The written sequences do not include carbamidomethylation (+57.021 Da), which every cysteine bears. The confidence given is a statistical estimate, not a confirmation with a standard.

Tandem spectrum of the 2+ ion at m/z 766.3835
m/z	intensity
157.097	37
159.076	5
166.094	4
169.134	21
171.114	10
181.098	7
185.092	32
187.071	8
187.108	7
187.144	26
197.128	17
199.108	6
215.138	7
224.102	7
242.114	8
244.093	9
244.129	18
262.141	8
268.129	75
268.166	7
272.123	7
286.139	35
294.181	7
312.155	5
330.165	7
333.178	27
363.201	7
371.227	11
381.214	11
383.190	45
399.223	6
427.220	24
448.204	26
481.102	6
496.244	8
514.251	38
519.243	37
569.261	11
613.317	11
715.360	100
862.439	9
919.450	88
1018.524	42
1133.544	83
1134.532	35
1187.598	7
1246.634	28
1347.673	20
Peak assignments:
mz,ion
262.141,y2 +DK
333.178,y3 +A
448.204,y4 +D
519.243,y5 +A
715.360,y7 +PV
862.439,y8 +F
919.450,y9 +G
1018.524,y10 +V
1133.544,y11 +D
1246.634,y12 +I
1347.673,y13 +T
185.092,b2 +SP
286.139,b3 +T
399.223,b4 +I
514.251,b5 +D
613.317,b6 +V
244.129,y2-H2O
268.129,b3-H2O
381.214,b4-H2O
496.244,b5-H2O
157.097,a2
371.227,a4
159.076,int AD-CO
169.134,int PV-CO
171.114,int VA
181.098,int PT-H2O
187.071,int AD
187.144,int TI-CO
197.128,int PV
199.108,int PT
215.138,int TI
268.166,int PVA
272.123,int DVG
312.155,int TID-H2O
330.165,int TID
383.190,int PVAD
427.220,int PTID
Possible identities:
1. SPTIDVGFPVADADK	99%
Modified residues: none
Chemical formula: C68H106N16O24
Calculated mass: 1530.7566 Da
Intensity explained: 90%
Cleavages seen: 11 of 14
Protein: Isoleucine--tRNA ligase (ileS, Q9HVM4)
Residues whose order the peaks leave open: S1-P2, P9-V10, D14-K15

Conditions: The sample derives from Pseudomonas aeruginosa PAO1. Cell pellets lysed in HEPES/SDS, benzonase, DTT/iodoacetamide, magnetic bead (SP3-like) clean-up, trypsin digestion; C18 nanoLC 240-min gradient on Q Exactive, DDA top10 and DIA 24 m/z windows. Experimental condition: material: cells; medium: M9 minimal medium; time: 16 h (mid-log phase). For digestion, trypsin was used. Spectrometer: Q Exactive.